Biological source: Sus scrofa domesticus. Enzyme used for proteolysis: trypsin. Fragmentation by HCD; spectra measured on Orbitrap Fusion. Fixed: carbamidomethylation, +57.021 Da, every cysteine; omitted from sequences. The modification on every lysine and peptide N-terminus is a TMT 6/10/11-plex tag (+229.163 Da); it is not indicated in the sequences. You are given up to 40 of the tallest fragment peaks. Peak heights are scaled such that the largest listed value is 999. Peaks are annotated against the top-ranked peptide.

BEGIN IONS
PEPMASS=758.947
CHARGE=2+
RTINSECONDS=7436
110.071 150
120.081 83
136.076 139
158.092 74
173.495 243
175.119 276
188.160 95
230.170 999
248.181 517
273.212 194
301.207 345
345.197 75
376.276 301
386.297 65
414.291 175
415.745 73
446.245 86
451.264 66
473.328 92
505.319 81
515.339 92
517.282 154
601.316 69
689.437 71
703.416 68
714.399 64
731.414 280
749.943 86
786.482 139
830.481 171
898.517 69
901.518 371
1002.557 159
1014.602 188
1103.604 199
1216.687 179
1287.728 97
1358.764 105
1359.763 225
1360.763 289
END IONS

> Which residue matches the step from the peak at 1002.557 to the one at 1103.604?
Between the peaks lies a gap of 101.047, matching threonine (T), for which the residue mass is 101.048.

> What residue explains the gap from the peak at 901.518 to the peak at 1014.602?
gap=113.084; residue=leucine or isoleucine (L/I); residue mass=113.084

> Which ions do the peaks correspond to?
y1-NH3 158.092, y1 175.119, intact tag 230.170, a1 273.212, b1 301.207, a2 386.297, b2 414.291, b3 515.339, a5 703.416, b5 731.414, precursor-H2O++ 749.943, y7 786.482, b6 830.481, b7 901.518, y9 1002.557, b8 1014.602, y10 1103.604, y11 1216.687

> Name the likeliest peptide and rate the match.
ALTSEVALLQSR [confident]

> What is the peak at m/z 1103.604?
The identity of the m/z 1103.604 peak is y10: the last 10 residues (TSEVALLQSR), charge 1+.

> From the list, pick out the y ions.
y1, y7, y9, y10 and y11.